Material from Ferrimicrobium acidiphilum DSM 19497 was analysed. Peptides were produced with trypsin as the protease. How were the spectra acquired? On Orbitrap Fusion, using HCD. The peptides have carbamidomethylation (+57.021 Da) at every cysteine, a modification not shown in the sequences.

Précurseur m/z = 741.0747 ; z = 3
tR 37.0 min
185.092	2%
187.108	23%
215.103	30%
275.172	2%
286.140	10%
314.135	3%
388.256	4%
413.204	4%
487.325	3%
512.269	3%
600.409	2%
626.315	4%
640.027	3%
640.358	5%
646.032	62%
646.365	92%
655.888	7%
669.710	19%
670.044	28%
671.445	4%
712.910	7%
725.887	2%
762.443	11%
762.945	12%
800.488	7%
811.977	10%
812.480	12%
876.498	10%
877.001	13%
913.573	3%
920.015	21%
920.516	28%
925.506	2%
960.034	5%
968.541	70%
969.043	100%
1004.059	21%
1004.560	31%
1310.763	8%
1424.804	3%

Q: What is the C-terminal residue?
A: It is lysine (K).

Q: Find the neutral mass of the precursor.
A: A neutral mass of 2220.202 Da follows from (m/z − 1.00728) × 3.

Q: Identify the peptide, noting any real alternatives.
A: DVAPSEVVNPGDKIEALVLQK (confidence 0.99)

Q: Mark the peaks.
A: 275.172 (y2+) | 388.256 (y3+) | 487.325 (y4+) | 600.409 (y5+) | 671.445 (y6+) | 800.488 (y7+) | 913.573 (y8+) | 1310.763 (y12+) | 655.888 (y12++) | 1424.804 (y13+) | 712.910 (y13++) | 762.443 (y14++) | 811.977 (y15++) | 876.498 (y16++) | 920.015 (y17++) | 968.541 (y18++) | 646.032 (y18+++) | 1004.059 (y19++) | 669.710 (y19+++) | 215.103 (b2+) | 286.140 (b3+) | 960.034 (y18-NH3++) | 187.108 (a2+) | 314.135 (PSE internal) | 413.204 (PSEV internal) | 512.269 (PSEVV internal) | 626.315 (PSEVVN internal) | 646.365 (y18+++ isotope) | 670.044 (y19+++ isotope) | 762.945 (y14++ isotope) | 812.480 (y15++ isotope) | 877.001 (y16++ isotope) | 920.516 (y17++ isotope) | 969.043 (y18++ isotope) | 1004.560 (y19++ isotope)